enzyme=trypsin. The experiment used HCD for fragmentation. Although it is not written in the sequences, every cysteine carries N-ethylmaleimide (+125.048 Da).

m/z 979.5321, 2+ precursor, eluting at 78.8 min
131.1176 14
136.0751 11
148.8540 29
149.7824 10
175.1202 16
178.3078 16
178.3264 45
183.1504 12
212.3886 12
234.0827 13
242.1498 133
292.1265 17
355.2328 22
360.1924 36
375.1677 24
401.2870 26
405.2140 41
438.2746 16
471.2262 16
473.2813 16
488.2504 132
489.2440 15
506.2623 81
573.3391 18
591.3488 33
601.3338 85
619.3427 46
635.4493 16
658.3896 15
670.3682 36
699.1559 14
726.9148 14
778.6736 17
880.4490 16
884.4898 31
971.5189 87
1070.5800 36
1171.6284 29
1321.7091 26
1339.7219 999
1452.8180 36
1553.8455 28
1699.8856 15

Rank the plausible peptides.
{"LQYTIPATVSPEAADLIR": "99%"}

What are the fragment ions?
  175.1202 y1
  401.2870 y3
  658.3896 y6
  884.4898 y8
  971.5189 y9
  1070.5800 y10
  1339.7219 y13
  670.3682 y13 2+
  1452.8180 y14
  726.9148 y14 2+
  1553.8455 y15
  242.1498 b2
  405.2140 b3
  506.2623 b4
  619.3427 b5
  1171.6284 b11
  1321.7091 y13-H2O
  1699.8856 y16-NH3
  488.2504 b4-H2O
  489.2440 b4-NH3
  601.3338 b5-H2O
  591.3488 a5
  136.0751 Y immonium